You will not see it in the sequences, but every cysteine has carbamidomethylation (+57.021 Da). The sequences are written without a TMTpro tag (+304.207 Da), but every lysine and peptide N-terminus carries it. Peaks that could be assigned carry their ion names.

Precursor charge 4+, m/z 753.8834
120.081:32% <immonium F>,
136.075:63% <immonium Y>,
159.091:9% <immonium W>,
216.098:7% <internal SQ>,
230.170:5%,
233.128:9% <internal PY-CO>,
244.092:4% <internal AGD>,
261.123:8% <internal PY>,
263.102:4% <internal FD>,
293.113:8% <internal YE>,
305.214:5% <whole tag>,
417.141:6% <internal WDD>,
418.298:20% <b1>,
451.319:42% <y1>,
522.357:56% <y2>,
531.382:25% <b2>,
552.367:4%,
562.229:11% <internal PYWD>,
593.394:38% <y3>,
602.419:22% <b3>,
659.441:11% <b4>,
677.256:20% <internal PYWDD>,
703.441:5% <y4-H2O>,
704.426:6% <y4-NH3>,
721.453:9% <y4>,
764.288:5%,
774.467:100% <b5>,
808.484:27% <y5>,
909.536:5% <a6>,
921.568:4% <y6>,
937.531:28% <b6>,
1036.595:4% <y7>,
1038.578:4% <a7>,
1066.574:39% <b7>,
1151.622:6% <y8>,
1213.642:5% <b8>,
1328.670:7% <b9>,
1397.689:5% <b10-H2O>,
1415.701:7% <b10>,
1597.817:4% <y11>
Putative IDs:
#1 ILAGDYEFDSPYWDDISQAAK (confident)
Mods: only the fixed ones
Molecular formula: C126[13C]14H204N26[15N]4O43
Calculated monoisotopic mass: 3011.5050 Da
Mass error: -0.2 ppm
Intensity explained: 98%
Bonds covered: 18 of 20
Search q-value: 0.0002
Species: Rattus norvegicus
Order taken from the database: P11-W13

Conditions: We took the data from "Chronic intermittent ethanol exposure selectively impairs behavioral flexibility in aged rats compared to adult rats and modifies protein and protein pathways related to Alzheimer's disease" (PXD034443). The sample was taken from Rattus norvegicus. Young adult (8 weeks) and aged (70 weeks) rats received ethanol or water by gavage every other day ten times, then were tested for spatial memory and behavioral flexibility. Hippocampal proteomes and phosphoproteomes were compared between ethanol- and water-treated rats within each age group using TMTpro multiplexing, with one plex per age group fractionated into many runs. Recorded for this sample: material: hippocampus; time: young adult (8 weeks old at start); tmt mix: ethanol gavage and water gavage rats; fraction: 23. Proteolysis: trypsin. Measurements were performed with Q Exactive HF as the instrument.